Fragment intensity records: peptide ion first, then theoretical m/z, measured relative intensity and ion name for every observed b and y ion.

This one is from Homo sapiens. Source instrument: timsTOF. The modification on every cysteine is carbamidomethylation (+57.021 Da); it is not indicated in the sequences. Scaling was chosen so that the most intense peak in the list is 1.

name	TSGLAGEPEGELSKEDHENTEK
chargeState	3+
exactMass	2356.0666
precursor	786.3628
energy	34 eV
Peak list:
964.429:1.00 [y17++]
871.397:0.81 [y15++]
430.230:0.78 [b5+]
665.318:0.75 [y11++]
1105.988:0.70 [b21++]
758.350:0.68 [y13++]
616.294:0.66 [b7+]
1041.467:0.52 [b20++]
1128.517:0.47 [y21++]
872.374:0.45 [y7+]
359.193:0.42 [b4+]
999.948:0.35 [y18++]
487.251:0.32 [b6+]
1085.001:0.25 [y20++]
935.919:0.16 [y16++]
END

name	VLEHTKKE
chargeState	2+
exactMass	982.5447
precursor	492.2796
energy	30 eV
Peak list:
771.400:1.00 [y6+]
642.357:0.39 [y5+]
884.484:0.30 [y7+]
505.298:0.25 [y4+]
342.202:0.20 [b3+]
580.309:0.18 [b5+]
276.155:0.14 [y2+]
213.160:0.11 [b2+]
END

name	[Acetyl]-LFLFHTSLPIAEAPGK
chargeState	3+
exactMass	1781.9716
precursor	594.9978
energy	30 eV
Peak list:
814.446:1.00 [y15++]
1001.545:0.85 [b8+]
782.441:0.78 [y8+]
303.170:0.75 [b2+]
895.525:0.71 [y9+]
372.224:0.66 [y4+]
501.267:0.50 [y5+]
888.461:0.47 [b7+]
572.304:0.44 [y6+]
685.388:0.19 [y7+]
END

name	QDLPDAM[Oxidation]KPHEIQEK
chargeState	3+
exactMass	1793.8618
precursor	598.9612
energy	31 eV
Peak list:
671.327:1.00 [y11++]
776.395:0.73 [y13++]
575.271:0.61 [b10++]
719.853:0.59 [y12++]
760.364:0.49 [b13++]
504.777:0.48 [y8++]
578.295:0.46 [y9++]
783.400:0.37 [y6+]
404.214:0.36 [y3+]
646.341:0.35 [y5+]
880.452:0.33 [y7+]
276.155:0.33 [y2+]
613.814:0.32 [y10++]
440.730:0.28 [y7++]
357.177:0.28 [b3+]
517.298:0.25 [y4+]
696.335:0.24 [b12++]
244.093:0.23 [b2+]
1008.547:0.22 [y8+]
END

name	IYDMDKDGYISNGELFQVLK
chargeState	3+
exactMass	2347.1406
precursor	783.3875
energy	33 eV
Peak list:
359.265:1.00 [y3+]
708.311:0.82 [b12++]
607.774:0.73 [b10++]
374.242:0.67 [y6++]
551.232:0.65 [b9++]
736.822:0.63 [b13++]
567.811:0.53 [y10++]
1101.456:0.51 [b9+]
855.957:0.50 [y15++]
624.353:0.49 [y11++]
747.476:0.49 [y6+]
876.519:0.48 [y7+]
938.392:0.48 [b8+]
392.182:0.44 [b3+]
801.343:0.39 [b14++]
1118.036:0.37 [y19++]
1036.504:0.36 [y18++]
913.470:0.36 [y16++]
487.324:0.35 [y4+]
995.449:0.35 [b17++]
857.885:0.31 [b15++]
260.197:0.31 [y2+]
1134.615:0.31 [y10+]
881.371:0.26 [b7+]
523.222:0.26 [b4+]
638.249:0.25 [b5+]
634.392:0.22 [y5+]
933.540:0.22 [y8+]
978.990:0.22 [y17++]
1214.540:0.21 [b10+]
1101.525:0.15 [b19++]
1467.784:0.14 [y13+]
1047.583:0.13 [y9+]
277.155:0.12 [b2+]
END

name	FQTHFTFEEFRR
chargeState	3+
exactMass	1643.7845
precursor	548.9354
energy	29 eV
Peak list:
276.134:1.00 [b2+]
634.812:0.65 [y9++]
566.283:0.60 [y8++]
442.225:0.54 [y6++]
749.365:0.50 [y11++]
685.336:0.46 [y10++]
984.490:0.44 [y7+]
883.442:0.34 [y6+]
492.749:0.29 [y7++]
736.374:0.28 [y5+]
607.331:0.27 [y4+]
661.309:0.25 [b5+]
1167.510:0.22 [b9+]
377.182:0.21 [b3+]
END

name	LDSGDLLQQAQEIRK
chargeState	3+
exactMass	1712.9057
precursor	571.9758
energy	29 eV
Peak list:
800.918:1.00 [y14++]
488.199:0.89 [b5+]
1000.553:0.89 [y8+]
416.298:0.71 [y3+]
613.864:0.65 [y10++]
373.172:0.61 [b4+]
743.405:0.56 [y13++]
744.436:0.55 [y6+]
303.214:0.54 [y2+]
699.889:0.52 [y12++]
316.150:0.46 [b3+]
673.399:0.44 [y5+]
784.407:0.38 [b14++]
671.378:0.31 [y11++]
545.341:0.31 [y4+]
1041.521:0.25 [b10+]
872.495:0.25 [y7+]
601.283:0.20 [b6+]
END

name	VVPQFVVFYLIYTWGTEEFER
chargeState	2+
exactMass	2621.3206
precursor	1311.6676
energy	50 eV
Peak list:
769.461:1.00 [b7+]
1079.592:0.66 [b9+]
451.230:0.60 [y3+]
670.392:0.58 [b6+]
1053.464:0.53 [y8+]
867.384:0.51 [y7+]
1305.761:0.37 [b11+]
916.529:0.36 [b8+]
1317.575:0.35 [y10+]
END